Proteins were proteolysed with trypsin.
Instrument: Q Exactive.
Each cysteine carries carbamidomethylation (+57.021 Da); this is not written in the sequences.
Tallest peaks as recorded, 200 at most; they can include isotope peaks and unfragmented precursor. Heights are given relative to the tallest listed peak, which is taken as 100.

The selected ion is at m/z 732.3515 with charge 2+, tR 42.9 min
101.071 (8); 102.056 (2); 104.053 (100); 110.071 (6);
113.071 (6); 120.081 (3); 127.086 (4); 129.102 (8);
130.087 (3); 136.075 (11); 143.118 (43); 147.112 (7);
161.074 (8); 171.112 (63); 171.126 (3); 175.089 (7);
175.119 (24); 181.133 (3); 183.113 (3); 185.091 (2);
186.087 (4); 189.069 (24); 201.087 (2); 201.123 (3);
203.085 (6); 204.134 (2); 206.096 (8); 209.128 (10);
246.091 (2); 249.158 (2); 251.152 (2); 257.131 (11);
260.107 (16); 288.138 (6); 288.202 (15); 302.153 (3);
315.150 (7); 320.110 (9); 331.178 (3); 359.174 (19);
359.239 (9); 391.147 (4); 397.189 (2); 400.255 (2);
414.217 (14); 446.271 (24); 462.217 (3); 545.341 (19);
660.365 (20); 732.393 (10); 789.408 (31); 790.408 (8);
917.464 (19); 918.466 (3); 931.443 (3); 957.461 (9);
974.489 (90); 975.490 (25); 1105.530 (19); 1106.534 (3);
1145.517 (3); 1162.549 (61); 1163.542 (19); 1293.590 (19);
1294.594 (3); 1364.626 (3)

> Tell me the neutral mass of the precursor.
1462.688 Da, obtained as 2 × (m/z − 1.00728).

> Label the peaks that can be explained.
175.119 y1 +R, 288.202 y2 +L, 359.239 y3 +A, 446.271 y4 +S, 545.341 y5 +V, 660.365 y6 +D, 789.408 y7 +E, 917.464 y8 +Q, 974.489 y9 +G, 1105.530 y10 +M, 1162.549 y11 +G, 1293.590 y12 +M, 1364.626 y13 +A, 171.112 b2 +VA, 302.153 b3 +M, 359.174 b4 +G, 957.461 y9-NH3, 1145.517 y11-NH3, 143.118 a2, 331.178 a4, 161.074 int MG-CO, 175.089 int AM-CO, 186.087 int GQ, 189.069 int MG, 203.085 int AM, 246.091 int GMG, 260.107 int AMG, 320.110 int MGM, 391.147 int AMGM, 101.071 imm. Q, 102.056 imm. E, 104.053 imm. M, 790.408 y7 isotope, 918.466 y8 isotope, 975.490 y9 isotope, 1106.534 y10 isotope, 1294.594 y12 isotope

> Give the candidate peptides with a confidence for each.
VAMGMGQEDVSALR (99%)

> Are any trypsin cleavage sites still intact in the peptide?
None present.

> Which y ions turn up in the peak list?
y1, y2, y3, y4, y5, y6, y7, y8, y9, y10, y11, y12 and y13.

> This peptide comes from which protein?
3-octaprenyl-4-hydroxybenzoate carboxy-lyase (ubiD, P58194), residues 73 to 86.